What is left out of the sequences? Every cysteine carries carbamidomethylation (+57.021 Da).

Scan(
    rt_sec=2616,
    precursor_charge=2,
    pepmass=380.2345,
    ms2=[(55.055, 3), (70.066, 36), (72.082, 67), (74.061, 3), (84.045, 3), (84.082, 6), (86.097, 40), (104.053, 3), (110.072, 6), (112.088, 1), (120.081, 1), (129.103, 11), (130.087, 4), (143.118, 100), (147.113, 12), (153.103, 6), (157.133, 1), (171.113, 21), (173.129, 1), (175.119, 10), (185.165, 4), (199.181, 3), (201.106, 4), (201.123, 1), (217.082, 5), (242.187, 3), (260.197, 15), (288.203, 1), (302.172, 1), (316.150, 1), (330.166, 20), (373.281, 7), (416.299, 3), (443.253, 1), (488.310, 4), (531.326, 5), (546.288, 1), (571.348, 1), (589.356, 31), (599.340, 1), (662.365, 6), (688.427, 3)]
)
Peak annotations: imm. V 72.082 | imm. T 74.061 | imm. K-NH3 84.082 | imm. L/I 86.097 | y1-H2O 129.103 | y1-NH3 130.087 | a2 143.118 | y1 147.113 | b2-H2O 153.103 | b2 171.113 | internal-VT-CO 173.129 | internal-VT 201.123 | internal-TD 217.082 | y2-H2O 242.187 | y2 260.197 | internal-VTD 316.150 | internal-TDI 330.166 | y3 373.281 | internal-TDIL 443.253 | y4 488.310 | y5-H2O 571.348 | y5 589.356 | y6 688.427
Sequence: AVTDILK
Match confidence: near certain, 99%
Modified residues: none
Mass error: +0.8 ppm
Taxon: Paracoccus denitrificans
Residues the ladder does not order: none

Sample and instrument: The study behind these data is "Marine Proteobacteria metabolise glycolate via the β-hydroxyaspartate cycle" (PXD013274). Sample organism: Paracoccus denitrificans PD1222. Conditions of this sample: strain: PD1222; material: cells; time: mid-exponential phase; extract: SDS lysate, tryptic peptides (SP3). Proteolysis: trypsin. Measured on Q Exactive.